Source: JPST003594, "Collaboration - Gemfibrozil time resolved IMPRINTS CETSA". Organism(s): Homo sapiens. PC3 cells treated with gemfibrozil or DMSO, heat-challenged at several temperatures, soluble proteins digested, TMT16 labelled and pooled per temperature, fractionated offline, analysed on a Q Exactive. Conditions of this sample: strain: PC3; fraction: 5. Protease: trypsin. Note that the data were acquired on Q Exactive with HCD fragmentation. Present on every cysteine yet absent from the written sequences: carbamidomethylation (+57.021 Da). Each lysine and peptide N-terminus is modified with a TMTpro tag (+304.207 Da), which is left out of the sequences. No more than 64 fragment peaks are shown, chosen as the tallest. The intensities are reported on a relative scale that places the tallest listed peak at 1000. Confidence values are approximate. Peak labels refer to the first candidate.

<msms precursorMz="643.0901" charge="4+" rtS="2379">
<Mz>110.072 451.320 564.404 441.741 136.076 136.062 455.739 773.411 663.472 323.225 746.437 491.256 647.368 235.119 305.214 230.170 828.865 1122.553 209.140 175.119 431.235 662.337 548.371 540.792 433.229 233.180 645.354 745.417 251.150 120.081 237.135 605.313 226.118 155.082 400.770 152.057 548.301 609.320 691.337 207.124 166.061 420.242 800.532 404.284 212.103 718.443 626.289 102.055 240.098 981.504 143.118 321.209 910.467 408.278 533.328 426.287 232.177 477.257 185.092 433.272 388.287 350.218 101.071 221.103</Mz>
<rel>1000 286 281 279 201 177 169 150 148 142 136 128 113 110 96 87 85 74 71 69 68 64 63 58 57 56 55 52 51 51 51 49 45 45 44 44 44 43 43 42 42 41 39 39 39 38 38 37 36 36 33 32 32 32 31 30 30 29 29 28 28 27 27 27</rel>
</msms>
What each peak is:
  101.07 Q immonium
  102.06 E immonium
  110.07 H immonium
  209.14 internal-HV-CO
  237.14 internal-HV
  251.15 internal-IH
  305.21 cleaved tag
  350.22 internal-IHV
  400.77 y4 2+
  433.27 b1
  451.32 y1
  455.74 b5 2+
  491.26 b6 2+
  540.79 b7 2+
  564.40 y2
  605.31 b8 2+
  645.35 b3
  663.47 y3
  691.34 b10 2+
  745.42 a4
  773.41 b4
  800.53 y4
  828.87 b12 2+
  910.47 b5
  981.50 b6
Proposed peptide: QQ[-17.0265]TQHAVEGDCDIHVLK (tentative); QQTQ[-17.0265]HAVEGDCDIHVLK (speculative)